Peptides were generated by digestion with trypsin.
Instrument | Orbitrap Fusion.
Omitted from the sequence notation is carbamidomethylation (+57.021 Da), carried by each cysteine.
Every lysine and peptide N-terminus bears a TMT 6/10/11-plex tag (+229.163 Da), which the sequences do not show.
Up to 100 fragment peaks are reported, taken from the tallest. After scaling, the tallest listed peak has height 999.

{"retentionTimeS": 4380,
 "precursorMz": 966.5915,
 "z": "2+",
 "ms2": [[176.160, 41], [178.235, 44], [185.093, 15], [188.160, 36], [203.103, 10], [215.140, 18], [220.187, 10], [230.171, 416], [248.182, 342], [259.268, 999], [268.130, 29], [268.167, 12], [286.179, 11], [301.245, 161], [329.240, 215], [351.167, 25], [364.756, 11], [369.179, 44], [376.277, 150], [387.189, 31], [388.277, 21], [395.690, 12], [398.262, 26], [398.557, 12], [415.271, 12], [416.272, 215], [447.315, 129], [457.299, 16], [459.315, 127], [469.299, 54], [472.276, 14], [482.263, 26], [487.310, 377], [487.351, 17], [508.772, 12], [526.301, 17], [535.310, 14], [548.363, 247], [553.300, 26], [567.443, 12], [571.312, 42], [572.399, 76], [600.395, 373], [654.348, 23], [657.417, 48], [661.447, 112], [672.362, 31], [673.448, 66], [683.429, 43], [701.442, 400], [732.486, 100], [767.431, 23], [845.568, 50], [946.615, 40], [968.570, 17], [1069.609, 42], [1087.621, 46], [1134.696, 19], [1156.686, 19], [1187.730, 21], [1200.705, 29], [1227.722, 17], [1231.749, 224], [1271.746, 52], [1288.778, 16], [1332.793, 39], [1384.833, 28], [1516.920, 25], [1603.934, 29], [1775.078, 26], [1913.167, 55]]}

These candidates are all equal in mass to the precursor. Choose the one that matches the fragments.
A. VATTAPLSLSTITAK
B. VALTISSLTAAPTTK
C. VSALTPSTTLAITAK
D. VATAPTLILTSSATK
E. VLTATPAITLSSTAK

Answer: C

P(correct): 99%
Fragment matches:
- 185.093: int. PS
- 203.103: int. TT
- 215.140: int. LT
- 230.171: whole tag
- 268.167: int. ALT-H2O
- 286.179: int. ALT
- 301.245: a1
- 329.240: b1
- 376.277: y1
- 387.189: int. TPST
- 388.277: a2
- 398.262: b2-H2O
- 416.272: b2
- 447.315: y2
- 459.315: a3
- 469.299: b3-H2O
- 487.310: b3
- 548.363: y3
- 571.312: int. PSTTLA
- 572.399: a4
- 600.395: b4
- 661.447: y4
- 673.448: a5
- 683.429: b5-H2O
- 701.442: b5
- 732.486: y5
- 845.568: y6
- 946.615: y7
- 968.570: b8-H2O
- 1069.609: b9-H2O
- 1087.621: b9
- 1134.696: y9
- 1200.705: b10
- 1231.749: y10
- 1271.746: b11
- 1332.793: y11
- 1384.833: b12
- 1516.920: y13